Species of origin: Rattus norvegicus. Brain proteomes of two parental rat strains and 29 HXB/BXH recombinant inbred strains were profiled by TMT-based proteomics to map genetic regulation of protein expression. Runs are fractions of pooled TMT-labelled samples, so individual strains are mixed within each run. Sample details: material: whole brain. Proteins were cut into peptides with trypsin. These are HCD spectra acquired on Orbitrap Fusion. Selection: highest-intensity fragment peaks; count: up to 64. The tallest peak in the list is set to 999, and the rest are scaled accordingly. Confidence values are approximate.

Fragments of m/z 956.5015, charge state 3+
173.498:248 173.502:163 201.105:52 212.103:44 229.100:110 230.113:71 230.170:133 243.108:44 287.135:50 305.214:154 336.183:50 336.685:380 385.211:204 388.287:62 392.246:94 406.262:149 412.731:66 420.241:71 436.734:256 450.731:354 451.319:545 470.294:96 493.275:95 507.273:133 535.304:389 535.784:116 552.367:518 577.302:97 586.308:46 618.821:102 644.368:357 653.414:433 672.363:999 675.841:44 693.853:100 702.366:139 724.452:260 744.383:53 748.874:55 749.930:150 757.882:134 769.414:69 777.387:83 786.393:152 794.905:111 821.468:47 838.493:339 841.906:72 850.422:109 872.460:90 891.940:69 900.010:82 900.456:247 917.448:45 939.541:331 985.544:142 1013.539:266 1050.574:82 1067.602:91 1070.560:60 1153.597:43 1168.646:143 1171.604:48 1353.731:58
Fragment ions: y1 +K[TMTpro] = 451.319 | y2 +T = 552.367 | y3 +T = 653.414 | y4 +A = 724.452 | y5 +N = 838.493 | y6 +T = 939.541 | y7 +Q = 1067.602 | y8 +T = 1168.646 | y10 +GQ = 1353.731 | b1 +[TMTpro]-T = 406.262 | b2 +E = 535.304 | b3 +H = 672.363 | b3++ = 336.685 | b4 +P = 769.414 | b4++ = 385.211 | b5 +M = 900.456 | b5++ = 450.731 | b6 +I = 1013.539 | b6++ = 507.273 | b7 +G = 1070.560 | b7++ = 535.784 | b8 +T = 1171.604 | b8++ = 586.308 | b10++ +TN = 693.853 | b11++ +Q = 757.882 | b12++ +G = 786.393 | b13++ +Q = 850.422 | y5-NH3 = 821.468 | y7-NH3 = 1050.574 | b8-H2O = 1153.597 | b8-H2O++ = 577.302 | b11-H2O++ = 748.874 | b12-H2O++ = 777.387 | b13-NH3++ = 841.906 | b14-H2O++ = 891.940 | a3 = 644.368 | a5 = 872.460 | a6 = 985.544 | int. PM-CO = 201.105 | int. QT-H2O = 212.103 | int. PM = 229.100 | int. QT = 230.113 | int. NQ = 243.108 | int. GQT = 287.135 | whole tag = 305.214
Interpretation: [TMTpro]-TEHPMIGTTNQGQTQTNATTK[TMTpro]
Certainty: secure
Modifications: a TMTpro tag on the N-terminus and a TMTpro tag on K21
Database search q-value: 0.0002
Observed mass: 2866.483 Da
Residues the ladder does not order: T9-N10